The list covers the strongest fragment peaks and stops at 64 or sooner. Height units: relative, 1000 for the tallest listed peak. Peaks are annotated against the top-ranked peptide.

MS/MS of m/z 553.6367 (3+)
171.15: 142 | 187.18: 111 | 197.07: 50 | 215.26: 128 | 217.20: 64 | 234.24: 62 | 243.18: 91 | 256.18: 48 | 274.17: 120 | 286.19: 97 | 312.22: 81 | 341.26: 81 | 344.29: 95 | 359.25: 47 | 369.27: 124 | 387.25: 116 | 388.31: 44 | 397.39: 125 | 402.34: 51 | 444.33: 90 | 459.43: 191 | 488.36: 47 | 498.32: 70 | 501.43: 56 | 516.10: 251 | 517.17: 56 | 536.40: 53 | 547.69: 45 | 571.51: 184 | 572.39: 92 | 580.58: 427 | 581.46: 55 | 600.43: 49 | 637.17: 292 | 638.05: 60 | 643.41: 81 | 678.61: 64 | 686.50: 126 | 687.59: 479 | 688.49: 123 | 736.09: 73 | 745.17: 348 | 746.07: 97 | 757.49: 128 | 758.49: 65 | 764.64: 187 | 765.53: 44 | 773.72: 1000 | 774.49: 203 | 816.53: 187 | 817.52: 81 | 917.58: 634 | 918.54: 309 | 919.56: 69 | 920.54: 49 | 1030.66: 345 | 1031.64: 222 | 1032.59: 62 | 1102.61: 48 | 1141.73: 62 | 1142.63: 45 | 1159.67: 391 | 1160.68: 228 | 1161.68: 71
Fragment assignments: 234.24 is y2, 444.33 is y4, 600.43 is y5, 816.53 is y7, 917.58 is y8, 459.43 is y8^2, 1030.66 is y9, 1159.67 is y10, 580.58 is y10^2, 637.17 is y11^2, 745.17 is y13^2, 773.72 is y14^2, 171.15 is b2, 286.19 is b3, 387.25 is b4, 217.20 is y2-NH3, 1141.73 is y10-H2O, 571.51 is y10-H2O^2, 678.61 is y12-H2O^2, 736.09 is y13-H2O^2, 764.64 is y14-H2O^2, 369.27 is b4-H2O, 359.25 is a4, 344.29 is y6^2 or y9^3, 516.10 is y9^2 or y14^3, 687.59 is y12^2 or y6, 388.31 is b4 isotope, 817.52 is y7 isotope, 918.54 is y8 isotope, 1031.64 is y9 isotope, 1160.68 is y10 isotope
What it could be:
* LGDTIEITESRPLSK (0.99)
Modifications: none | Formula: C71H123N19O26 | Monoisotopic mass: 1657.8887 Da | Precursor error: -0.2 ppm | Observed mass: 1657.888 Da | Order not shown by the fragments: E9-S10, P12-L13, S14-K15

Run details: Experimental condition: organism: enrichment culture (Acetobacterium wieringae and Comamonas sp.); material: cells; medium: H2/bicarbonate minimal medium; treatment: no isoprene; time: 10 days. The peptides come from proteins digested with trypsin. Instrument: Orbitrap Fusion Lumos, HCD. Fragments were measured at unit resolution, so match them within 0.5 m/z.